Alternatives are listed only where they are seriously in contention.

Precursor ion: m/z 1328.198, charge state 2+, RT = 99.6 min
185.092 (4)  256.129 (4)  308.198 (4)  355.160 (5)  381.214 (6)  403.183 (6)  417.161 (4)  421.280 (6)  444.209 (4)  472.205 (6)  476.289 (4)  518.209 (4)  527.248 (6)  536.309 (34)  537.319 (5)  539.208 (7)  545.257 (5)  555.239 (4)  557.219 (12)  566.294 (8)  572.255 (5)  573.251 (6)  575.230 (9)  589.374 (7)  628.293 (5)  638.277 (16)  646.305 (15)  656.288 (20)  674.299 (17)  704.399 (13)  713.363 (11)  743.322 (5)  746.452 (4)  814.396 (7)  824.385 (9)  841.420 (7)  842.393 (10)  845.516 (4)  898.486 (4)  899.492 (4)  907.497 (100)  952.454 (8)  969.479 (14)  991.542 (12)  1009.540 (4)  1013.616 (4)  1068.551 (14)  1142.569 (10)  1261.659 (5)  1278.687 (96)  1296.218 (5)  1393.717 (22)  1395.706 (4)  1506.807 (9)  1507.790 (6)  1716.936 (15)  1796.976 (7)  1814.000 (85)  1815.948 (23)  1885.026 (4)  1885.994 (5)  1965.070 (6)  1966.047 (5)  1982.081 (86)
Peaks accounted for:
  907.497 y16++
  1278.687 y11
  1982.081 y18
  1814.000 y16
  536.309 int PPLLD
  1393.717 y12
  656.288 b7-H2O
  674.299 b7
  1716.936 y15
  646.305 a7
  969.479 y8
  1068.551 y9
  991.542 y18++
  557.219 b6-H2O
  713.363 y6
  842.393 b9
  575.230 b6
  1506.807 y13
  824.385 b9-H2O
  566.294 y5
  952.454 y8-NH3
  589.374 int PAPPLL
  841.420 y7
  814.396 a9
  421.280 int PPLL
  381.214 y3
  403.183 b4
  1261.659 y11-NH3
  518.209 b5
  308.198 int PPL
  1885.026 y17
  476.289 int PAPPL
  898.486 y16-H2O++
  185.092 b2-H2O
  256.129 b3-H2O
  417.161 int TAED
Leading candidate: TTAEDGVPAPPLLDPIVQQFGQFSK [high, 99%]
Mods: none | Molecular formula: C121H187N29O38 | Monoisotopic mass: 2654.3592 Da | Bond coverage: 16 of 24 | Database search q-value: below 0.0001 | Taxon: Homo sapiens | Neutral mass: 2654.381 Da | Residues the ladder does not order: T1-E4, P11-L12, P15-I16, G21-Q22, F23-K25

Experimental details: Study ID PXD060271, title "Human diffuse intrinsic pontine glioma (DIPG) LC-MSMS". Sample: Homo sapiens. Digestion was done with trypsin. MS2 spectra: HCD, acquired on Q Exactive HF.